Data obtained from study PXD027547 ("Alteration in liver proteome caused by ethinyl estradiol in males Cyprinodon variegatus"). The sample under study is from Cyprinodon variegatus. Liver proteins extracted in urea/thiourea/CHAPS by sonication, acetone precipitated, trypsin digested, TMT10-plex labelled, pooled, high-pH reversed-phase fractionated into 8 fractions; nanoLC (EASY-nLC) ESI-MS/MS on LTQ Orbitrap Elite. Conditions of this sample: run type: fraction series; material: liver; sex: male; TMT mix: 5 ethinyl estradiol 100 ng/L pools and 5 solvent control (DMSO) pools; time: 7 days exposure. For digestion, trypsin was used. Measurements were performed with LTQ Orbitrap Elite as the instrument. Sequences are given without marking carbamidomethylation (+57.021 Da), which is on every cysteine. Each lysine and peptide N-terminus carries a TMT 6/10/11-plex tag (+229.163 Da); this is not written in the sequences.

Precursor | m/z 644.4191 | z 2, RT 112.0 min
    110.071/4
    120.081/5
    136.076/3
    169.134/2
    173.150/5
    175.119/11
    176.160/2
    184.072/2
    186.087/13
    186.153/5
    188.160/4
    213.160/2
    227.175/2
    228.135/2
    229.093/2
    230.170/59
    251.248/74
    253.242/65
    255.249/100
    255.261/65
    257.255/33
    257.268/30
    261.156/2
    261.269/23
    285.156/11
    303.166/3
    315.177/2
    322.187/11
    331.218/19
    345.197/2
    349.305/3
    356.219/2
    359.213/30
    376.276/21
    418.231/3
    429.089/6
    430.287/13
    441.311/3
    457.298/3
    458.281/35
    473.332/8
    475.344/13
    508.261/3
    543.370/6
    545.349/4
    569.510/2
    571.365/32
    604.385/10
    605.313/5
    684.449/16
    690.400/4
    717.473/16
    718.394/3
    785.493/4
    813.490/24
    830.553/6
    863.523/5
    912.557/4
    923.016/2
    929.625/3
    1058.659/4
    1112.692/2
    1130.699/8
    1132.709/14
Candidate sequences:
#1 EVILEVK: almost certain
Modifications: only the fixed ones
Precursor error: +1.6 ppm
Share of listed intensity explained: 35%
Cleavages seen: 6 of 6
Source protein: Syntrophin alpha 1 (A0A3Q2FEF8)
Protein positions: 152-158
Order not shown by the fragments: none
Fragment matches:
whole tag	230.170
a1	331.218
int. ILE	356.219
b1	359.213
y1	376.276
a2	430.287
b2	458.281
y2	475.344
a3	543.370
b3	571.365
y3	604.385
b4	684.449
y4	717.473
a5	785.493
b5	813.490
y5	830.553
b6	912.557
y6	929.625